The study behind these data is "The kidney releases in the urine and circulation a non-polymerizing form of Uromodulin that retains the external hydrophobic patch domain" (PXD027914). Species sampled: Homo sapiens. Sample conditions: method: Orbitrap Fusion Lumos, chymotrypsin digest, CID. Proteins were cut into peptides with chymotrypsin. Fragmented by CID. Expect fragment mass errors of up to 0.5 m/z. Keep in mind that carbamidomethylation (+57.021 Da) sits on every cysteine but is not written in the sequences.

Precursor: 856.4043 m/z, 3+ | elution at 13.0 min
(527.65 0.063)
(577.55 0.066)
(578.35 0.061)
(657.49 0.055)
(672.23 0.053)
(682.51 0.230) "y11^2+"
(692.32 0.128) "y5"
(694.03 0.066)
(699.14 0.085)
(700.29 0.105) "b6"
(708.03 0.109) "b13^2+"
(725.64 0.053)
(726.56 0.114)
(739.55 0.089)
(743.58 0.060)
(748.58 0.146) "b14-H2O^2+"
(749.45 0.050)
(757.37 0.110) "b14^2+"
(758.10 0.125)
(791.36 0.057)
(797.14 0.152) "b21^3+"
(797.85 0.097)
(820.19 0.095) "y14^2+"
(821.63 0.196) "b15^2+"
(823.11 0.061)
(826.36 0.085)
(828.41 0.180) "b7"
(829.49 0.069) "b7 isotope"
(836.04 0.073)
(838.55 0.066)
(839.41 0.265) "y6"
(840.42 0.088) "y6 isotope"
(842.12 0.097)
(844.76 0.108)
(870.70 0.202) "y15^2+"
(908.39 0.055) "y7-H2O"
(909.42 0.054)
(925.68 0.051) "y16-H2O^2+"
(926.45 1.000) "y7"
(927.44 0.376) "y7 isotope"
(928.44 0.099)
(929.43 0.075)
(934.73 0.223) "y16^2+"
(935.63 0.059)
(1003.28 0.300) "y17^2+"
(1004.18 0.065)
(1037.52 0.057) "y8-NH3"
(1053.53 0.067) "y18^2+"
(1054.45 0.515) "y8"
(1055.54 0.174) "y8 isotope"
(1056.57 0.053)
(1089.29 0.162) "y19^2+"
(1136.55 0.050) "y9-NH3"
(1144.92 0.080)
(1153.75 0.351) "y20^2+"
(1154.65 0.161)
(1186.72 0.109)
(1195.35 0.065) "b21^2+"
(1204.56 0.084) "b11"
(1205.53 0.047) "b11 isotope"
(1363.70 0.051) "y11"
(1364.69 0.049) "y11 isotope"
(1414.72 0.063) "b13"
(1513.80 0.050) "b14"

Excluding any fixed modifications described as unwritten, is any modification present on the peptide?
No.

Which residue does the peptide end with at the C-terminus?
C = cysteine.

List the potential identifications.
TCEATHKTSTSPIVKSFNRNEC
Posterior probability: 99%